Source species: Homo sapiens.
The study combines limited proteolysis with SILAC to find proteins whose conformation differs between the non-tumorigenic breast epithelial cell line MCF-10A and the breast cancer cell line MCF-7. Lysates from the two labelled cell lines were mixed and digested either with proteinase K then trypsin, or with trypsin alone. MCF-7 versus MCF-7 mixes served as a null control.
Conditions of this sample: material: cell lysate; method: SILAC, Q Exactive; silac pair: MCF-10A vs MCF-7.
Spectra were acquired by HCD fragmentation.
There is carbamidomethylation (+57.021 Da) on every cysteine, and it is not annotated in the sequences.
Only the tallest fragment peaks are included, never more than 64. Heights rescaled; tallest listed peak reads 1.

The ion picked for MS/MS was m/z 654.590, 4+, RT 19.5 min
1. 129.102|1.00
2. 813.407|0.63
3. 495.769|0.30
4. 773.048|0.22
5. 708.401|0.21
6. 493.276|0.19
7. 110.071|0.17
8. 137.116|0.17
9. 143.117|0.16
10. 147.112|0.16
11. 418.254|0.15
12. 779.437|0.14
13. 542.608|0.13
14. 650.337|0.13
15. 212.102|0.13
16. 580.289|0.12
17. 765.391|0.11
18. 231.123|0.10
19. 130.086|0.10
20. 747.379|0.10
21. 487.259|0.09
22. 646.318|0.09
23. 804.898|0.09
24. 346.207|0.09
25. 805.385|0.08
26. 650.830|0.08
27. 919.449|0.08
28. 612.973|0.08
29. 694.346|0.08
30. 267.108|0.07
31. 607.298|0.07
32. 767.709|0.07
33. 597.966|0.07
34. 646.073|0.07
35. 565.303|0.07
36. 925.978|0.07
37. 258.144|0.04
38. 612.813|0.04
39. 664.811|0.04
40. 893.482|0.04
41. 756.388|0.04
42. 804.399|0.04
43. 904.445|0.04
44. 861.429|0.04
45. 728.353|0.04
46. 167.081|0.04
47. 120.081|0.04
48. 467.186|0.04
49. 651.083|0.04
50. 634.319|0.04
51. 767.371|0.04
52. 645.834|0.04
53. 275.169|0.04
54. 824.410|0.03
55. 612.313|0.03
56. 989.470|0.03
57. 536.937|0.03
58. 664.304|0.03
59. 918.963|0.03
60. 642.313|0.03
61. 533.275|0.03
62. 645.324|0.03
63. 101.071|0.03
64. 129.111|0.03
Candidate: GIKHEEAPGHRPTTNPNASKFAQK
Estimated confidence: 99%
Modified residues: none | Elemental formula: C113H179N37O35 | Share of listed intensity explained: 77%
Fragment annotation:
101.07 → Imm-Q
110.07 → Imm-H
120.08 → Imm-F
129.10 → y1-H2O
129.11 → Imm-R
130.09 → y1-NH3
143.12 → a2
147.11 → y1
212.10 → NP internal
258.14 → y2-NH3
267.11 → HE internal
275.17 → y2
346.21 → y3
418.25 → b4-H2O
467.19 → HEEA internal
487.26 → y9-NH3^2
493.28 → y4
495.77 → y9^2
542.61 → b15^3
565.30 → b5
612.97 → b17^3
645.32 → y12-NH3^2
650.34 → precursor-NH3^4
694.35 → b6
708.40 → y6
747.38 → b7-H2O
756.39 → b14^2
765.39 → b7
773.05 → y21^3
779.44 → y7
804.40 → b15-H2O^2
804.90 → b15-NH3^2
813.41 → b15^2
893.48 → y8
918.96 → b17^2
919.45 → b9
925.98 → y17^2
989.47 → b19-NH3^2